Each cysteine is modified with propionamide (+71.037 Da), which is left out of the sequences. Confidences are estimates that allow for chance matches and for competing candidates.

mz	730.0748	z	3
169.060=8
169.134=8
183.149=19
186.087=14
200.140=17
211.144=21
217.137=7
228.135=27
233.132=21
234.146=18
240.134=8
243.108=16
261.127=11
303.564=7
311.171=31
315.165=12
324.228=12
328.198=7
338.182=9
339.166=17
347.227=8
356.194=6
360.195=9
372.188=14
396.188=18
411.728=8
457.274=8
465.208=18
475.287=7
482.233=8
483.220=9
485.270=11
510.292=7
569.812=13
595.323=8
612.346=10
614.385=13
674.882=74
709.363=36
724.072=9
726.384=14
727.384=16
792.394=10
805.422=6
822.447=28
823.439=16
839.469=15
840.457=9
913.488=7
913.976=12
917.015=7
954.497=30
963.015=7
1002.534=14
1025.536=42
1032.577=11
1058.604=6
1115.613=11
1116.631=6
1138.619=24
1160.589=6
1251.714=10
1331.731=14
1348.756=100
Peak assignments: b2-NH3 = 169.060; int IP-CO = 183.149; b2 = 186.087; int IN-CO = 200.140; int IP = 211.144; int IN = 228.135; y2 = 234.146; b3 = 243.108; int SIN = 315.165; int IPL = 324.228; a4 = 328.198; b4-H2O = 338.182; b4-NH3 = 339.166; y3 = 347.227; b4 = 356.194; int GSIN = 372.188; b5-NH3 = 396.188; y7-NH3^2+ = 411.728; y4-H2O = 457.274; y4 = 475.287; b6-H2O = 482.233; b6-NH3 = 483.220; int PLLAD = 510.292; y10^2+ = 569.812; b7-H2O = 595.323; y5 = 612.346; y12^2+ = 674.882; b8-H2O = 709.363; parent-H2O^3+ = 724.072; y6 = 726.384; b9-H2O = 822.447; b9-NH3 = 823.439; y7 = 839.469; b9 = 840.457; y17^2+ = 917.015; y8 = 954.497; y9 = 1025.536; b11-H2O = 1032.577; y10 = 1138.619; y11 = 1251.714; b14-H2O = 1331.731; y12 = 1348.756
Peptide candidates:
#1 QGGLGSINIPLLADLNHQISK | confident
Matched intensity: 76%; Bonds covered: 14 of 20; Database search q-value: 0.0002; Protein's organism: Bos taurus; Precursor neutral mass: 2187.203 Da; Residues the ladder does not order: Q1-G2, G5-I9, S20-K21

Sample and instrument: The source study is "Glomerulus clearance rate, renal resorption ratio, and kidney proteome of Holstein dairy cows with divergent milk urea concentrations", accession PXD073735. Source species: Bos taurus. Sample conditions: strain: German Holstein; material: kidney cortex and medulla; medium: total mixed ration, 15% crude protein. The protein sample was treated with trypsin for digestion. Instrument = Q Exactive HF.